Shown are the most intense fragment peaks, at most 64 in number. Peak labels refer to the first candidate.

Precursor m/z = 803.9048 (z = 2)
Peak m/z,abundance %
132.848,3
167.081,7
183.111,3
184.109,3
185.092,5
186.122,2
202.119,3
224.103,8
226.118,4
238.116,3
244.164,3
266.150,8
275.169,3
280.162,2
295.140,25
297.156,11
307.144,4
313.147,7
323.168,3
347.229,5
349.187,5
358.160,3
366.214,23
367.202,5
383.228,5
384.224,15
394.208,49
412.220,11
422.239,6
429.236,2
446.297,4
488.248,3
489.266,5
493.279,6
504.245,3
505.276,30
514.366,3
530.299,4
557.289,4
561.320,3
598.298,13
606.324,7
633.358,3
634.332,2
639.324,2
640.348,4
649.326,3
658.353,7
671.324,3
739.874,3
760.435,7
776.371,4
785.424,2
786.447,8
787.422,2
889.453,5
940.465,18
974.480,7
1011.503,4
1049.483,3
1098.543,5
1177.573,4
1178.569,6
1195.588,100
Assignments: internal PS-H2O at 167.081, internal PS at 185.092, b3 at 226.118, b4-H2O at 295.140, y2 at 307.144, b4 at 313.147, a5 at 384.224, b5-H2O at 394.208, b5 at 412.220, y4 at 557.289, y11^2+ at 598.298, internal PTANHL at 634.332, y12-NH3^2+ at 639.324, b8-H2O at 649.326, y5 at 671.324, y14^2+ at 739.874, y8 at 940.465, y9 at 1011.503, y10 at 1098.543, y11-H2O at 1177.573, y11-NH3 at 1178.569, y11 at 1195.588
Peptide matches:
1. AGPSVPSAPTANHLC[Carbamidomethyl]K (99%)
Mods: carbamidomethylation on C15
Precursor error: +1.1 ppm
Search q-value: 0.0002
From protein: non-specific serine/threonine protein kinase (PSYICH_LOCUS4557, A0A9P0CR31)
Location: 2544-2559
Organism: Psylliodes chrysocephalus
Order taken from the database: A1-G2, P9-A11, H13-L14, C15-K16

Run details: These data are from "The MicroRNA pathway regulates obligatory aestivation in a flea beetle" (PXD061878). This one is from Psylliodes chrysocephalus. Sample conditions: material: whole body, adult females (pool of 4). Digestion of the proteins employed trypsin. Fragment spectra were generated by HCD and measured on Q Exactive.